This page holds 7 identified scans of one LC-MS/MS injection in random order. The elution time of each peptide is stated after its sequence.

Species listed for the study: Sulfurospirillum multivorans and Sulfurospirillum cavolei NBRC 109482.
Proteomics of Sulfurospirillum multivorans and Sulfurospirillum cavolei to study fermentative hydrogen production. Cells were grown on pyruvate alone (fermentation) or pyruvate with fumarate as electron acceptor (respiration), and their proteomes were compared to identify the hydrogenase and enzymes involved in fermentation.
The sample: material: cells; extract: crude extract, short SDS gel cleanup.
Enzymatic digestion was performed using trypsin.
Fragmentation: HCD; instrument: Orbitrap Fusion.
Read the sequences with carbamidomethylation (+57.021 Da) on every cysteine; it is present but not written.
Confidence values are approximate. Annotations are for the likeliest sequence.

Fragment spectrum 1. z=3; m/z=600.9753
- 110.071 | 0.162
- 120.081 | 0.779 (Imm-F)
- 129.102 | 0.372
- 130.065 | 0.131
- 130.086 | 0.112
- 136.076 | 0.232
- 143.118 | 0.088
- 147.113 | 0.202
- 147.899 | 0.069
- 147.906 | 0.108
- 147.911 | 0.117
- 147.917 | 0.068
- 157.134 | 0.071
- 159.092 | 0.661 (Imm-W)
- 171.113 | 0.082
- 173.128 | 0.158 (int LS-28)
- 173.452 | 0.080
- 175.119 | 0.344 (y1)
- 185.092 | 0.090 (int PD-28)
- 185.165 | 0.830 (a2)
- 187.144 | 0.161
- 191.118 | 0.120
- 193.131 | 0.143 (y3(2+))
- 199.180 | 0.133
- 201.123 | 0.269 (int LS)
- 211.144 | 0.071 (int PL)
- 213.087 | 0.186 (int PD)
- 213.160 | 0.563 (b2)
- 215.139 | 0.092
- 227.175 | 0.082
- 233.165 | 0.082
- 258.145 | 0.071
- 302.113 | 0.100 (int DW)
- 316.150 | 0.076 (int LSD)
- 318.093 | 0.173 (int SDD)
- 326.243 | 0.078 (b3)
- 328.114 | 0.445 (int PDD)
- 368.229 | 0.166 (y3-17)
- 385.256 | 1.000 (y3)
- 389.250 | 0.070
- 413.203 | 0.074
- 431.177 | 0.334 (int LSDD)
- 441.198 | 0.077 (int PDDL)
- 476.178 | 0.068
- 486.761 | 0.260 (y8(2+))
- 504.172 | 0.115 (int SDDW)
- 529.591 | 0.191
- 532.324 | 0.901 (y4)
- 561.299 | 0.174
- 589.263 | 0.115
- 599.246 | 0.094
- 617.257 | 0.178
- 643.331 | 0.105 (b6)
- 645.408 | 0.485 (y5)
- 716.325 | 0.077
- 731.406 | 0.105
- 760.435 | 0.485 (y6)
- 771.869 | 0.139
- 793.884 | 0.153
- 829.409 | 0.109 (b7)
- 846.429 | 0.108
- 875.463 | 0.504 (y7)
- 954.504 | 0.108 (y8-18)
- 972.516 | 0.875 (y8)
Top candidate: LVLSDDWPDDLFPLR 0.99
Eluted at 89.4 min

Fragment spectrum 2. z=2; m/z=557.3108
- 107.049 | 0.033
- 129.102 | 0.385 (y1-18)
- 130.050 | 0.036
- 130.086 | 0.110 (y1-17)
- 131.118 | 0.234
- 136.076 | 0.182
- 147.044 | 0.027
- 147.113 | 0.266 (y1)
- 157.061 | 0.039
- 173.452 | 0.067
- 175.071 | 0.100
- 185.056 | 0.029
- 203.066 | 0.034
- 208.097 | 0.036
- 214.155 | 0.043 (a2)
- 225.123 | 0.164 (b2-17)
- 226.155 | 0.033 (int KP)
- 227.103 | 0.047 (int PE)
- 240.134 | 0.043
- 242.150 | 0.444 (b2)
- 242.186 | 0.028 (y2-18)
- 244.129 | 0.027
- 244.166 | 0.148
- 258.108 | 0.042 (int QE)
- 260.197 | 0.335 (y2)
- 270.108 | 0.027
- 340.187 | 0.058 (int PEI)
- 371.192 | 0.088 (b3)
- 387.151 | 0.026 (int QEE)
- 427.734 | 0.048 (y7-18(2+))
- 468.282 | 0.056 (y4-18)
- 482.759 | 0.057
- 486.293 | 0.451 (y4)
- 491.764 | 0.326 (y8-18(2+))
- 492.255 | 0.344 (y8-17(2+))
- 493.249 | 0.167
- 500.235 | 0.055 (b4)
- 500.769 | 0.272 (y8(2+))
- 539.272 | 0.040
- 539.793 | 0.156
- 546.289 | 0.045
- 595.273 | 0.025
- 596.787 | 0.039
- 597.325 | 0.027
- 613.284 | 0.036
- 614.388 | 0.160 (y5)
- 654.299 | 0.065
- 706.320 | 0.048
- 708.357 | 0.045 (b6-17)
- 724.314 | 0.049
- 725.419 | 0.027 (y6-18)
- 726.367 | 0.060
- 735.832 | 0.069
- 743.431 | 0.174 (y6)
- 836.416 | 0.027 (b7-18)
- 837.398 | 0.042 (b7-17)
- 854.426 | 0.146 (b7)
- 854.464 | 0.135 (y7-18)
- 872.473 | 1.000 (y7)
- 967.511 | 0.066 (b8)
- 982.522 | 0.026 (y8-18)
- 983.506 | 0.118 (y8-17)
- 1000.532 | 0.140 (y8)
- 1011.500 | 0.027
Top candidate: IQEEKPEIK 0.99
Eluted at 20.0 min

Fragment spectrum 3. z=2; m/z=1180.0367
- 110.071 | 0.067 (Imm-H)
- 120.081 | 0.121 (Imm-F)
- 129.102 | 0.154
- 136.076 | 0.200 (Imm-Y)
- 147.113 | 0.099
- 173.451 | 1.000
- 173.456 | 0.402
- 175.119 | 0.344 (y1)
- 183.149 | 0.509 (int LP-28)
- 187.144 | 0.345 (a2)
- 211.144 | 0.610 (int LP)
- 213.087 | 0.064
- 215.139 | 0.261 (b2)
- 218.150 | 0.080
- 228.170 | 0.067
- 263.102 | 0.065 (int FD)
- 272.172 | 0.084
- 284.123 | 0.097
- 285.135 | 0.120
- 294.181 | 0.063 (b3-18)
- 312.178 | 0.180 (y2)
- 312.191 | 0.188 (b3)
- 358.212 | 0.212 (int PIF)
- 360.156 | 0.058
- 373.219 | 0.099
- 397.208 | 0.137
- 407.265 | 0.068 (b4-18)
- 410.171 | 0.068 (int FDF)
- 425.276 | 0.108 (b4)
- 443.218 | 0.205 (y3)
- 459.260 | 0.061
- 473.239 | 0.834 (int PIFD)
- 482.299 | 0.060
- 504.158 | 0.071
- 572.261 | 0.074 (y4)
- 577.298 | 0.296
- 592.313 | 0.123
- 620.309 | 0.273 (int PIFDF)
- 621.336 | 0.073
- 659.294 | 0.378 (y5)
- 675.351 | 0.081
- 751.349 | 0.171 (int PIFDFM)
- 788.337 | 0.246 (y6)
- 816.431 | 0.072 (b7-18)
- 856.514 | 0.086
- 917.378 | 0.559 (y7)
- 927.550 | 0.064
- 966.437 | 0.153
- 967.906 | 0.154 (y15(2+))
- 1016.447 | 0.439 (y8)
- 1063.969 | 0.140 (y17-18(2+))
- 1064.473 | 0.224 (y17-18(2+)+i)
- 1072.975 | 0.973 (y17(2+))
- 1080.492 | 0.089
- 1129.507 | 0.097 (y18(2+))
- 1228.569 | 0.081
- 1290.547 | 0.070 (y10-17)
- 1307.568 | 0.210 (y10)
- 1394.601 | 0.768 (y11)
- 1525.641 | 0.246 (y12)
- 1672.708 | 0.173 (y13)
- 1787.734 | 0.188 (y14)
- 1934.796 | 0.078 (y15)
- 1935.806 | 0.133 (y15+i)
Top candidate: TLPIFDFMSQYVEESEMHR 0.99
Eluted at 91.0 min

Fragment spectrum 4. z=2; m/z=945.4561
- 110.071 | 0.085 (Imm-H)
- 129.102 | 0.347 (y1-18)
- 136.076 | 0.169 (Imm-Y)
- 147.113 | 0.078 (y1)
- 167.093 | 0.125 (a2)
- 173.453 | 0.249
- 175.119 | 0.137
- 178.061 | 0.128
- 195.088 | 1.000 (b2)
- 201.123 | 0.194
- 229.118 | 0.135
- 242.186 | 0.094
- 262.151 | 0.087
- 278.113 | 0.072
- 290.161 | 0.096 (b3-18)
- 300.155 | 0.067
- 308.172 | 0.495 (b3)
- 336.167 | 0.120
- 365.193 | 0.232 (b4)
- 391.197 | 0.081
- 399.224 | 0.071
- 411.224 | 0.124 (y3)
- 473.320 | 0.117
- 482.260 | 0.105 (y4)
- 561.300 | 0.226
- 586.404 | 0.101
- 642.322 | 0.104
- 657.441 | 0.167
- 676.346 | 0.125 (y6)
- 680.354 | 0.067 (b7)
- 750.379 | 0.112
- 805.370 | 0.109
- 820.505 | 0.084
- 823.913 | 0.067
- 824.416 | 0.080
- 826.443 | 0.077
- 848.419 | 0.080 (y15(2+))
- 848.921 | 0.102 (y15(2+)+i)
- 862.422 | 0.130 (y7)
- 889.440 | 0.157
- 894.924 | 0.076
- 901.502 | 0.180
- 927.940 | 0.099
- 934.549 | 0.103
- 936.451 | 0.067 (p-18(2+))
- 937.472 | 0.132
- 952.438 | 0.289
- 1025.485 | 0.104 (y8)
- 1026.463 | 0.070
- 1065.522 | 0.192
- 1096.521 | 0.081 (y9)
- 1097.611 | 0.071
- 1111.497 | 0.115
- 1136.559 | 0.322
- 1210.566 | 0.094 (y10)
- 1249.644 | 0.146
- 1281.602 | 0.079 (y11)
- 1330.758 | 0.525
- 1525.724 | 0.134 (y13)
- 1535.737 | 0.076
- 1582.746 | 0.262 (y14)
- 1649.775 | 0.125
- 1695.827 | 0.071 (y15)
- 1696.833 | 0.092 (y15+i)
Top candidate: GHLGPFANAYWGHATYK 0.99
Another precursor seems to contribute: IKNGNDIAIFEDGLESR/2 at m/z 945.98, with y1 175.119, b2 242.186, y2 262.151, y5 561.300, b6 642.322, y7 805.370, b8 826.443, y8 952.438, y9 1065.522, y10 1136.559, y11 1249.644, y14 1535.737, y15 1649.775
Eluted at 55.3 min

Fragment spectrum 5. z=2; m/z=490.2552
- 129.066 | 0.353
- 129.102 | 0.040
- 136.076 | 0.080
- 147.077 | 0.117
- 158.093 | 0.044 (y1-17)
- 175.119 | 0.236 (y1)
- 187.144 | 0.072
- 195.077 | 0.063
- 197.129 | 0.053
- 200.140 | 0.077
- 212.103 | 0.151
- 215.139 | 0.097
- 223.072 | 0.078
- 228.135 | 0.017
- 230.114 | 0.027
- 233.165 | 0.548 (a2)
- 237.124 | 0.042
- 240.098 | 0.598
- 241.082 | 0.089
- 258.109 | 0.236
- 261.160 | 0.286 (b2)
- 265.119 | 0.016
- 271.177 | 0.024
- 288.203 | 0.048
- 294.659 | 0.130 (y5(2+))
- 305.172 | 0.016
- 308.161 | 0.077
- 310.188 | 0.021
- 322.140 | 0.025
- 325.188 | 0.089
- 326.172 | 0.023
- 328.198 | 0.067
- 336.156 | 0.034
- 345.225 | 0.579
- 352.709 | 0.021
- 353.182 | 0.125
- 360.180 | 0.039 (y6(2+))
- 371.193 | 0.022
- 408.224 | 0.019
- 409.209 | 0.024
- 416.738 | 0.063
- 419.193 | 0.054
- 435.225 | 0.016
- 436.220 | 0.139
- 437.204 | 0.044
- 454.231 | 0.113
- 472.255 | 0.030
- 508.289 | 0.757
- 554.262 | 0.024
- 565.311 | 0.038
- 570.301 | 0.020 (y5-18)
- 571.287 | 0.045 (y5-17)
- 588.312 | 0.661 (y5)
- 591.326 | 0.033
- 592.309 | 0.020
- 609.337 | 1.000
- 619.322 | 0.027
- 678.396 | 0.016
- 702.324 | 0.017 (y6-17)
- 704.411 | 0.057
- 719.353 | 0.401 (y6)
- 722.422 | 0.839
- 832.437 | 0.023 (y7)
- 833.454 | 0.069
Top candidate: FIMPSTQR 0.98
Another precursor seems to contribute: EQLTYGLR/2 at m/z 490.26, with b2 258.109, y2 288.203, y3 345.225, b3 371.193, y4 508.289, y5 609.337, y6 722.422
Eluted at 34.9 min

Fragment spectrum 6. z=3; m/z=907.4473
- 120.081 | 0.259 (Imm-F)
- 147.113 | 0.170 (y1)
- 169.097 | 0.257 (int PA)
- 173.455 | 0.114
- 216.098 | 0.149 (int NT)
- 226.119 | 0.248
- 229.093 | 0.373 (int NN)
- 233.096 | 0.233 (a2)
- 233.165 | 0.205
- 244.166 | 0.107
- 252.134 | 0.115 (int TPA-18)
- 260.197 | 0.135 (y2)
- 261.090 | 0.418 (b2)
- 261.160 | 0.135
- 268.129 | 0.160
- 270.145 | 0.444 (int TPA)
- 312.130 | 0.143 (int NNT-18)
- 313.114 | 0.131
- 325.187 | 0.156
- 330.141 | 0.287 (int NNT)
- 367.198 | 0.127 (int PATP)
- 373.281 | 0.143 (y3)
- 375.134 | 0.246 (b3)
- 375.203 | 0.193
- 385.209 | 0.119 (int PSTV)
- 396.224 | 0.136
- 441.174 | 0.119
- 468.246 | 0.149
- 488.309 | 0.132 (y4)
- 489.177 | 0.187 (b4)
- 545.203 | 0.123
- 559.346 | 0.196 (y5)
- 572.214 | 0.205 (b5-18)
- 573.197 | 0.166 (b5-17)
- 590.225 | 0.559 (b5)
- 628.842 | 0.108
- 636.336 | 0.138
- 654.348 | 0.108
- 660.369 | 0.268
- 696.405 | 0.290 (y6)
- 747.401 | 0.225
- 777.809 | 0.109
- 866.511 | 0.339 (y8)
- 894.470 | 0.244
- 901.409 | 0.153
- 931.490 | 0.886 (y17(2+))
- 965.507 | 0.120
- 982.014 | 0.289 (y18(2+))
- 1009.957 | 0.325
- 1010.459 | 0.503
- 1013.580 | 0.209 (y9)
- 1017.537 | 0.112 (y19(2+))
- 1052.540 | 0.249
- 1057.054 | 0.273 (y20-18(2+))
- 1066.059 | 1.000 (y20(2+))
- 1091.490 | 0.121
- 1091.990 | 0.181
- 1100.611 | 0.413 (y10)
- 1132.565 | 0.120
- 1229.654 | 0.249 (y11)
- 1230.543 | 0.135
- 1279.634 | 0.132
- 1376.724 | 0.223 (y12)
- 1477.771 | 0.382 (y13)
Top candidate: MENNTPATPSTVTFESFGLHADILK 0.99
Eluted at 70.0 min

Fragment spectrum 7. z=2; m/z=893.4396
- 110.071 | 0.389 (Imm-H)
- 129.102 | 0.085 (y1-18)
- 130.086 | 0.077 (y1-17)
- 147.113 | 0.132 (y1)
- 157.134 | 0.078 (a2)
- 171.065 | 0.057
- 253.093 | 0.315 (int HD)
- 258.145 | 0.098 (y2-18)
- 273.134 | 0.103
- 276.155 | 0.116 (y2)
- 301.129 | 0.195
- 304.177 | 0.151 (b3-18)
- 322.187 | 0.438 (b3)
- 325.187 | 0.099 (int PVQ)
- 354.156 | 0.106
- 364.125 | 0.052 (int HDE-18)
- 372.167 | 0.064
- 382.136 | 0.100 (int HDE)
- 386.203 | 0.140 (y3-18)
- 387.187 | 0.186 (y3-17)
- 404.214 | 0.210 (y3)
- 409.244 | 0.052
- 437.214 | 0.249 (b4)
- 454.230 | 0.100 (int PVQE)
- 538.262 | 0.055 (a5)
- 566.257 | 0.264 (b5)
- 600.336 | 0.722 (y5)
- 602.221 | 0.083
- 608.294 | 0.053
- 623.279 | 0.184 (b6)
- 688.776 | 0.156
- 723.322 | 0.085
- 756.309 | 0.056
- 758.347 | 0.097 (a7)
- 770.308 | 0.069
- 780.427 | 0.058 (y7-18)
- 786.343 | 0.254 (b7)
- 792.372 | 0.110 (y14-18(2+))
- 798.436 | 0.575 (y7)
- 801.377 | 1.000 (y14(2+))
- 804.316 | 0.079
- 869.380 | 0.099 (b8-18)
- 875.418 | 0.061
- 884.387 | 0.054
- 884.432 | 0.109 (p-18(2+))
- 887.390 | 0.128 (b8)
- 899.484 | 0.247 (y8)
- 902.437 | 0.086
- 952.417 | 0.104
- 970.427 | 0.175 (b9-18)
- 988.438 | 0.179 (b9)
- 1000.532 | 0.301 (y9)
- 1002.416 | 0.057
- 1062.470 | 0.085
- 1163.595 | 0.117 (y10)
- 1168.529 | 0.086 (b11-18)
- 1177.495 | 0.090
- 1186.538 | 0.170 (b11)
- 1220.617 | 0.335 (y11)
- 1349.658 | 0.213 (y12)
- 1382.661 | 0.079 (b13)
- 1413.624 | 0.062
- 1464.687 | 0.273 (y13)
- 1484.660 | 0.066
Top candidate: AIHDEGYTTPTPVQEK 0.99
Eluted at 29.0 min